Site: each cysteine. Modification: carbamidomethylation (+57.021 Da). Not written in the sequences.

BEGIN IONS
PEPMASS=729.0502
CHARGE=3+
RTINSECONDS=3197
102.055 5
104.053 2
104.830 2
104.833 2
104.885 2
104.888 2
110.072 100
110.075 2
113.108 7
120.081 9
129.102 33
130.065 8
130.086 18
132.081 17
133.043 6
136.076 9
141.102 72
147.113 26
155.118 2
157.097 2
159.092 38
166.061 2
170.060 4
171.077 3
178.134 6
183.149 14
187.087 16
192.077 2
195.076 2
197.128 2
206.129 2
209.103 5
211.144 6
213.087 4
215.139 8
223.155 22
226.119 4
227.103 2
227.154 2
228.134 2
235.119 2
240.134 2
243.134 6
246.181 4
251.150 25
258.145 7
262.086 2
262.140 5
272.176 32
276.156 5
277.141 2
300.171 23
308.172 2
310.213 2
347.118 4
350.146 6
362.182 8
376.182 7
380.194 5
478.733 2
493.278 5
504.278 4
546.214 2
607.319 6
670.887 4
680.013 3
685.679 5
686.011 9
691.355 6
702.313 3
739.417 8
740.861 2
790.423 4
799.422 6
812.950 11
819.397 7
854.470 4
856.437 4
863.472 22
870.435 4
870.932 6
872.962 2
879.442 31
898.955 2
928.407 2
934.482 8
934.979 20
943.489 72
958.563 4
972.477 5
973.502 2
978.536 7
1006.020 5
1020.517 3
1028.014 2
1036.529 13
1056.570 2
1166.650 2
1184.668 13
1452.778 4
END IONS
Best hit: LWCTFHRPELVRSNLEK [confident, 99%]
Error: +1.2 ppm
Explained intensity: 55%
Backbone bonds with an ion: 11 of 16
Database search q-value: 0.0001
From protein: Aldo-keto reductase family 1, member C19 (Akr1c19, G3X9Y6)
Position in protein: 85-101
Taxon: Mus musculus
Observed mass: 2184.129 Da
Order not fixed by the main ion series: P8-E9, L10-N14
Fragment ions:
| m/z | ion |
|---|---|
| 102.055 | immonium E |
| 110.072 | immonium H |
| 120.081 | immonium F |
| 129.102 | y1-H2O+ |
| 130.086 | y1-NH3+ |
| 133.043 | immonium C(cam) |
| 147.113 | y1+ |
| 159.092 | immonium W |
| 215.139 | internal-EL-CO |
| 227.103 | internal-PE |
| 228.134 | internal-NL |
| 243.134 | internal-EL |
| 258.145 | y2-H2O+ |
| 262.086 | internal-CT |
| 272.176 | a2+ |
| 276.156 | y2+ |
| 300.171 | b2+ |
| 347.118 | internal-WC |
| 546.214 | internal-CTFH |
| 670.887 | y11++ |
| 691.355 | y16+++ |
| 739.417 | y12++ |
| 812.950 | y13++ |
| 854.470 | y14-H2O++ |
| 863.472 | y14++ |
| 898.955 | b14++ |
| 934.482 | y15-H2O++ |
| 934.979 | y15-NH3++ |
| 943.489 | y15++ |
| 958.563 | y8+ |
| 1028.014 | y16-NH3++ |
| 1036.529 | y16++ |
| 1166.650 | y10-H2O+ |
| 1184.668 | y10+ |

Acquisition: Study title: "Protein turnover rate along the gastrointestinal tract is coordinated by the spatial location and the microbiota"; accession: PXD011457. Species of origin: Mus musculus. Experimental condition: fraction: SAX fraction pH 3. Proteins were digested with trypsin. The spectra were recorded with HCD fragmentation.